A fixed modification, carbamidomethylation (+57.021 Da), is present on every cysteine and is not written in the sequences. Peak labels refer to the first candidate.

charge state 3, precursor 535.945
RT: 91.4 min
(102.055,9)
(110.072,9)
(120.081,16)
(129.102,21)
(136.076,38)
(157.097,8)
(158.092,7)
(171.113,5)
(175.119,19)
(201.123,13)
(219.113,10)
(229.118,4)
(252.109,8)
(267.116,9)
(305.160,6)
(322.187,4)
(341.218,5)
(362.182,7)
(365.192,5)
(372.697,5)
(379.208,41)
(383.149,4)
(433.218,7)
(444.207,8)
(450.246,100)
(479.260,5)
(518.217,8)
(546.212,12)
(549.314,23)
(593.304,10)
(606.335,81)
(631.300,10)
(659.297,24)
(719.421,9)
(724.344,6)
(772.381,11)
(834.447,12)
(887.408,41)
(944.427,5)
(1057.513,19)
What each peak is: {"immonium H": 110.07, "immonium F": 120.08, "GV-CO internal": 129.10, "immonium Y": 136.08, "GV internal": 157.10, "y1-NH3": 158.09, "IG internal": 171.11, "y1": 175.12, "ID-CO internal": 201.12, "ID internal": 229.12, "NH internal": 252.11, "a2": 267.12, "y2-NH3": 305.16, "y2": 322.19, "IGVA internal": 341.22, "y3-NH3": 362.18, "NHL internal": 365.19, "y3": 379.21, "MNH internal": 383.15, "y4-NH3": 433.22, "b7^2": 444.21, "y4": 450.25, "HLID internal": 479.26, "a4": 518.22, "b4": 546.21, "y5": 549.31, "y6": 606.34, "a5": 631.30, "b5": 659.30, "y7": 719.42, "b6": 772.38, "y8": 834.45, "b7": 887.41, "b9": 1057.51}
Top candidate: YMNHLIDIGVAGFR
How sure: almost certain, 99%
Alternative assignments: none found
PTMs: none
Formula: C73H112N20O19S
Theoretical neutral mass: 1604.8133 Da
Matched intensity: 93%

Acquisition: Sample species: Homo sapiens. Experimental condition: material: saliva; clinical group: healthy; fraction: 8. Spectra were acquired by HCD fragmentation.